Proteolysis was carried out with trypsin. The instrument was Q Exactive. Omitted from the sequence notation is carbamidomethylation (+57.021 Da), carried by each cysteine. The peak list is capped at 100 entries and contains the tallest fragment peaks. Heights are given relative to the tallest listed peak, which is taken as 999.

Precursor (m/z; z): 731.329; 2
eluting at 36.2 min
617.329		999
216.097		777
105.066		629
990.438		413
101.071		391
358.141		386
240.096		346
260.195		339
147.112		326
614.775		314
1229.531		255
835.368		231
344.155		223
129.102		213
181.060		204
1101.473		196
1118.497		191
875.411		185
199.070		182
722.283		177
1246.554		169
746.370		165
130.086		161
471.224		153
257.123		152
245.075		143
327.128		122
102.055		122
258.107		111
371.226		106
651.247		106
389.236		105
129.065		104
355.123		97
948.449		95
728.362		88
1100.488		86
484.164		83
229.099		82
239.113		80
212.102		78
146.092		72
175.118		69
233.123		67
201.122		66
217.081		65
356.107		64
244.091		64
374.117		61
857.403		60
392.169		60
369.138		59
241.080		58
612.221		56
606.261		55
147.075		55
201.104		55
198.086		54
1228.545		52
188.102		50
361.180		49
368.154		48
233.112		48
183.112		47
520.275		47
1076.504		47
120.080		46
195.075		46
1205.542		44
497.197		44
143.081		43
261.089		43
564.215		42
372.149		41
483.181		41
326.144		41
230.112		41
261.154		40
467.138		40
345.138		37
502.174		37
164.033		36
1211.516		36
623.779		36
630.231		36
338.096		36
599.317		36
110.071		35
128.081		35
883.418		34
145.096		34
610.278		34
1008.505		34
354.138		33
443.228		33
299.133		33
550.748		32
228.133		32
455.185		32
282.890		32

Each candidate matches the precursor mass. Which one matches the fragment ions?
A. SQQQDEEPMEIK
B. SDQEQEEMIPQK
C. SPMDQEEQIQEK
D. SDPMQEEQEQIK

A, sequence SQQQDEEPMEIK. b and y ion matches: 13 for A, 1 for B, 1 for C and 2 for D.

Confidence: 0.99
Peak identities:
immonium Q: 101.071
immonium E: 102.055
y1-H2O: 129.102
y1-NH3: 130.086
y1: 147.112
a2: 188.102
b2-H2O: 198.086
b2-NH3: 199.070
PM-CO internal: 201.104
b2: 216.097
DE-CO internal: 217.081
PM internal: 229.099
QD internal: 244.091
DE internal: 245.075
QQ internal: 257.123
y2: 260.195
ME internal: 261.089
b3-H2O: 326.144
b3-NH3: 327.128
b3: 344.155
DEE-H2O internal: 356.107
EPM internal: 358.141
y3-H2O: 371.226
QQD internal: 372.149
DEE internal: 374.117
y3: 389.236
b4-NH3: 455.185
PMEI internal: 471.224
QDEE internal: 502.174
y4: 520.275
y9-H2O^2: 550.748
y5-H2O: 599.317
y10-H2O^2: 614.775
y5: 617.329
y10^2: 623.779
y6-H2O: 728.362
y6: 746.370
y7-H2O: 857.403
y7: 875.411
y8: 990.438
y9-H2O: 1100.488
y9-NH3: 1101.473
y9: 1118.497
y10-H2O: 1228.545
y10-NH3: 1229.531
y10: 1246.554